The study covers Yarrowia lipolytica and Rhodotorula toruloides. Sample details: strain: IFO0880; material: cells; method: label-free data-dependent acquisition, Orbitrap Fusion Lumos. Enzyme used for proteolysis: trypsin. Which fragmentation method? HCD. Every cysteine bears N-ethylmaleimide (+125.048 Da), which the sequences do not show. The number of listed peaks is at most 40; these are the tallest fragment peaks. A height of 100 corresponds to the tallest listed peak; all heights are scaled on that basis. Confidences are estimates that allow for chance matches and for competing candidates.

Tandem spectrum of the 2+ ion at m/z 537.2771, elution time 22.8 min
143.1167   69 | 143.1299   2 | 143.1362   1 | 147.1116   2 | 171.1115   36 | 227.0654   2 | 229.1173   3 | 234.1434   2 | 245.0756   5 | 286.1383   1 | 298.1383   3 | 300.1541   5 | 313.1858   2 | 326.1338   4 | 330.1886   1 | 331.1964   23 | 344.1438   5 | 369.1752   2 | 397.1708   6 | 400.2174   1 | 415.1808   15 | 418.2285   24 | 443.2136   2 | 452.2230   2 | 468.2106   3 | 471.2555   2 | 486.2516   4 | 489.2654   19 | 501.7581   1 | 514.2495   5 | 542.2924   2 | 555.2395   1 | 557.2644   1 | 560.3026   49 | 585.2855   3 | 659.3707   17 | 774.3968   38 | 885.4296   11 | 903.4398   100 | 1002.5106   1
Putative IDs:
1. AVEDVAASPSK: 99%
Molecular formula: C45H76N12O18; Calculated monoisotopic mass: 1072.5401 Da; Bonds covered: 10 of 10; Measured neutral mass: 1072.540 Da
Peak annotations: y1+ 147.11, y2+ 234.14, y3+ 331.20, y4+ 418.23, y5+ 489.27, y6+ 560.30, y7+ 659.37, y7++ 330.19, y8+ 774.40, y9+ 903.44, y9++ 452.22, y10+ 1002.51, y10++ 501.76, b2+ 171.11, b3+ 300.15, b4+ 415.18, b5+ 514.25, b6+ 585.29, y3-H2O+ 313.19, y4-H2O+ 400.22, y5-H2O+ 471.26, y6-H2O+ 542.29, y9-H2O+ 885.43, y9-H2O++ 443.21, b4-H2O+ 397.17, a2+ 143.12, a5+ 486.25, ED-H2O internal 227.07, VE internal 229.12, ED internal 245.08, DVA internal 286.14, VED-H2O internal 326.13, VED internal 344.14